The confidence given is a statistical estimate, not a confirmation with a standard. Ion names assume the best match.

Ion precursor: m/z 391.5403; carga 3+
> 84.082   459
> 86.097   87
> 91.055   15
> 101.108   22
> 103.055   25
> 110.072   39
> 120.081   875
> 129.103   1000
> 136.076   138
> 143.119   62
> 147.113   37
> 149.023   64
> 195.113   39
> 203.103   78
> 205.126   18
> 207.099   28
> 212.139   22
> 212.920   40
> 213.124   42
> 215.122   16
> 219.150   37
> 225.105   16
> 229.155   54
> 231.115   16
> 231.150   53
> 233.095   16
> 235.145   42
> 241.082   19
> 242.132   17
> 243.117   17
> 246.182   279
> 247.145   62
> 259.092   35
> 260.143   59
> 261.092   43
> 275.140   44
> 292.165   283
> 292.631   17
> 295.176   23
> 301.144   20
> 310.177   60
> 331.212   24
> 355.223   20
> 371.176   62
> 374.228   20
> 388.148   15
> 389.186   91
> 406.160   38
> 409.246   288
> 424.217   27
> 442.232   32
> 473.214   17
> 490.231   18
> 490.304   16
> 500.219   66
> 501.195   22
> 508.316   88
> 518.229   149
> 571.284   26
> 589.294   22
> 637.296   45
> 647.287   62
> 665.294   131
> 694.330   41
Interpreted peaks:
246.18,y2 +KV
409.25,y3 +Y
205.13,y3²⁺
508.32,y4 +V
260.14,b2 +KM
389.19,b3 +E
518.23,b4 +E
665.29,b5 +F
229.16,y2-NH3
490.30,y4-H2O
242.13,b2-H2O
243.12,b2-NH3
371.18,b3-H2O
500.22,b4-H2O
501.20,b4-NH3
647.29,b5-H2O
101.11,a1
490.23,a4
219.15,internal FV-CO
233.10,internal ME-CO
241.08,internal EE-H2O
247.15,internal FV
259.09,internal EE
261.09,internal ME
292.17,internal YK
388.15,internal EEF-H2O
406.16,internal EEF
84.08,imm(K-NH3)
120.08,imm(F)
136.08,imm(Y)
Ranking:
* KMEEFVYKV, near certain, 99%
Error: +3.7 ppm; Cleavages seen: 6 of 8; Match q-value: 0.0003; Source protein: Adiponectin receptor protein 1 (ADIPOR1, Q96A54); Observed mass: 1171.599 Da; Order not shown by the fragments: K1-M2, K8-V9

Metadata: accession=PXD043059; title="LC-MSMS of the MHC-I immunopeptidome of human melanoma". Sample source (organism): Homo sapiens. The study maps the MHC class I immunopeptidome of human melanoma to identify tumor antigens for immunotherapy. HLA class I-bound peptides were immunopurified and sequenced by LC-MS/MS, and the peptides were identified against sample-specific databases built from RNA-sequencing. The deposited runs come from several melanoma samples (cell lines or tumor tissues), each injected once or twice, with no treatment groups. The sample: extract: MHC class I immunoprecipitated peptides. The experiment did not involve protease digestion of the sample. What were the spectra measured on? orbitrap.